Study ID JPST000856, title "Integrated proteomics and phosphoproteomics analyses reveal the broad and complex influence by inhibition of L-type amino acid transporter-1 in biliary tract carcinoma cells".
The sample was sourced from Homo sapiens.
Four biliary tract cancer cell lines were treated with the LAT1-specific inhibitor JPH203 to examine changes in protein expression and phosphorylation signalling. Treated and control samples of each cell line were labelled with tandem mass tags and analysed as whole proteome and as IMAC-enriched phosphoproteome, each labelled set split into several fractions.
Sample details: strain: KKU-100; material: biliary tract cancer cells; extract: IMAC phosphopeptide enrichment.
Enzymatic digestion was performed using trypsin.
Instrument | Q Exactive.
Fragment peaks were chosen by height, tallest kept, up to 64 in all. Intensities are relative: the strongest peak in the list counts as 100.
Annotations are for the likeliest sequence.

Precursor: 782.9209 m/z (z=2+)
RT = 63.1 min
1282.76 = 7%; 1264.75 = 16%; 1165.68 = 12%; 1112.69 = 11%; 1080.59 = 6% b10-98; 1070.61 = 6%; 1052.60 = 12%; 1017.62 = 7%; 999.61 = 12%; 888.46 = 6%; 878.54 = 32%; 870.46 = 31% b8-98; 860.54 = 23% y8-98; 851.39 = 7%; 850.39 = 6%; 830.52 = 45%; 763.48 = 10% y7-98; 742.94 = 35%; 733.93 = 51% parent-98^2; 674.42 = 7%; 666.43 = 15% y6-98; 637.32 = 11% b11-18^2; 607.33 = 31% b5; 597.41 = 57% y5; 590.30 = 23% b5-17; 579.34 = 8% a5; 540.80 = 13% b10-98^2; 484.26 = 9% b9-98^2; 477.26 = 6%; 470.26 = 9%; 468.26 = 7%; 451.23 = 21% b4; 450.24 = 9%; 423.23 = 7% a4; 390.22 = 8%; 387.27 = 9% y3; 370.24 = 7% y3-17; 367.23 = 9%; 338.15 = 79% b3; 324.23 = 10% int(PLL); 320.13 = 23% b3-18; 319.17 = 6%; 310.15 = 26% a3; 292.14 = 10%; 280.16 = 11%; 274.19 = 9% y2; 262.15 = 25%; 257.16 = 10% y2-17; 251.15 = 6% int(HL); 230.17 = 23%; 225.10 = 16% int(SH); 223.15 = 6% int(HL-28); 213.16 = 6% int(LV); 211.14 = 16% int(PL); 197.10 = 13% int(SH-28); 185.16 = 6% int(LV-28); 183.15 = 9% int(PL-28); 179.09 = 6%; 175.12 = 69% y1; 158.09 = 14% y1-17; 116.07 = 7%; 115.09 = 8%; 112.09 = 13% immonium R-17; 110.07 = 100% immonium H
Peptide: [+42.0106]-ASHLRPPS[+79.9663]PLLVR
Match confidence: 0.99
Modifications: acetylation on the N-terminus and phosphorylation on S8
Chemical formula: C67H114N21O20P
Precursor error: -0.9 ppm
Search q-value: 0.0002
Protein match: E3 ubiquitin-protein ligase DTX3L (DTX3L, Q8TDB6)
Residues: 2-14
Precursor neutral mass: 1563.827 Da
Order not shown by the fragments: A1-H3, P6-S8, P9-L10